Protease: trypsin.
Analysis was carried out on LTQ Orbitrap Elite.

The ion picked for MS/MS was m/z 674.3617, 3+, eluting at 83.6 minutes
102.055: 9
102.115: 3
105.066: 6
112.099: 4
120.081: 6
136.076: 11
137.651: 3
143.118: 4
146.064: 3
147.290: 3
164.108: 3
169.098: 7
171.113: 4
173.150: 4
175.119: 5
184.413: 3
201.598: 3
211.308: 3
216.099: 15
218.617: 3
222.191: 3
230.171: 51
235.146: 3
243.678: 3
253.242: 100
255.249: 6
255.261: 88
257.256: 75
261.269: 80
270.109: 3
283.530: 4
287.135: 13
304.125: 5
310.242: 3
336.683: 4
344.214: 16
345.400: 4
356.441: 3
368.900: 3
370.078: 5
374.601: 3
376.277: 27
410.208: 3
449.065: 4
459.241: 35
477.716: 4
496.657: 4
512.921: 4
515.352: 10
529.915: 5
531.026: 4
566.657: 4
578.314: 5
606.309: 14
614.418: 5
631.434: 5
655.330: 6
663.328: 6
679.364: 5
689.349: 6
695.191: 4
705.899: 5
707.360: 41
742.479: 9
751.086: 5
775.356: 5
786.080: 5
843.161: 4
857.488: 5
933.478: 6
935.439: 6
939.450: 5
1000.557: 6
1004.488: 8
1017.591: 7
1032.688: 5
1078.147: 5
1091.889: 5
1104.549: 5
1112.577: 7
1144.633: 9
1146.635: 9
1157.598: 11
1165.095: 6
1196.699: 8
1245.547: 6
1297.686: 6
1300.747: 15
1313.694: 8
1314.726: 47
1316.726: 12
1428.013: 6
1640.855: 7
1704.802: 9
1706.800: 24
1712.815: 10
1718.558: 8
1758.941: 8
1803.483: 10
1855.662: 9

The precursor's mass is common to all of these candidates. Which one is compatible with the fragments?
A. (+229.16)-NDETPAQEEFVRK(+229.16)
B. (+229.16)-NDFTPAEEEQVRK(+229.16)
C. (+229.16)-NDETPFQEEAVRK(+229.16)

Pick B, (+229.16)-NDFTPAEEEQVRK(+229.16). Match counts for b and y ions: 4 for A, 9 for B and 4 for C.

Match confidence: 0.99
Assigned peaks: 102.06 is E immonium | 120.08 is F immonium | 230.17 is tag ion | 344.21 is b1 | 376.28 is y1 | 459.24 is b2 | 515.35 is y2-NH3 | 578.31 is a3 | 606.31 is b3 | 614.42 is y3-NH3 | 679.36 is a4 | 689.35 is b4-H2O | 707.36 is b4 | 742.48 is y4-NH3 | 1000.56 is y6-NH3 | 1004.49 is b7 | 1017.59 is y6 | 1146.64 is y7 | 1245.55 is b9-NH3 | 1297.69 is y9-NH3 | 1314.73 is y9